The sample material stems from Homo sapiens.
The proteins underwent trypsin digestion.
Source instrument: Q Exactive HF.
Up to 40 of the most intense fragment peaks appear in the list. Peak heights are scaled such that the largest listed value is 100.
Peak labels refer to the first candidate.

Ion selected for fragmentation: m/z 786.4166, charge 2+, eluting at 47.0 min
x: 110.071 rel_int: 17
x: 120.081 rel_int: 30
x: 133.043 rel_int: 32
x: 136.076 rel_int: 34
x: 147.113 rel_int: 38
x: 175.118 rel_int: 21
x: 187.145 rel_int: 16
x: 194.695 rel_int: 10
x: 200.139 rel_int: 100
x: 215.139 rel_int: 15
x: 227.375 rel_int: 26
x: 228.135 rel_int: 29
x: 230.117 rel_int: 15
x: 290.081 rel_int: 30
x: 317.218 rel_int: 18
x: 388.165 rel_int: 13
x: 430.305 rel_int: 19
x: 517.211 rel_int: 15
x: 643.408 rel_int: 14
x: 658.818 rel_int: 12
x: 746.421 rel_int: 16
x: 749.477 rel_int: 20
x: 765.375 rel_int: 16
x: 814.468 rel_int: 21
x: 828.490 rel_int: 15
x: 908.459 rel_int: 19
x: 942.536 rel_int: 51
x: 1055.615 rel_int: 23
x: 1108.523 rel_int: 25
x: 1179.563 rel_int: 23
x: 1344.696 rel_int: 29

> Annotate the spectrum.
147.113 (y1 +K), 317.218 (y3 +GL), 430.305 (y4 +I), 643.408 (y6 +NV), 828.490 (y8 +GQ), 942.536 (y9 +N), 1055.615 (y10 +I), 1344.696 (y12 +C[Carbamidomethyl]E), 228.135 (b2 +NI), 388.165 (b3 +C[Carbamidomethyl]), 517.211 (b4 +E), 200.139 (a2), 290.081 (int C[Carbamidomethyl]E), 133.043 (C(cam) immonium)

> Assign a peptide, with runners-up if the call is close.
NIC[Carbamidomethyl]EINGQNVIGLK (very high, 99%)

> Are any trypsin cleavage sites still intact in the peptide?
No missed cleavages.

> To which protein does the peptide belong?
Syntenin-1 (SDCBP, O00560), residues 237 to 250.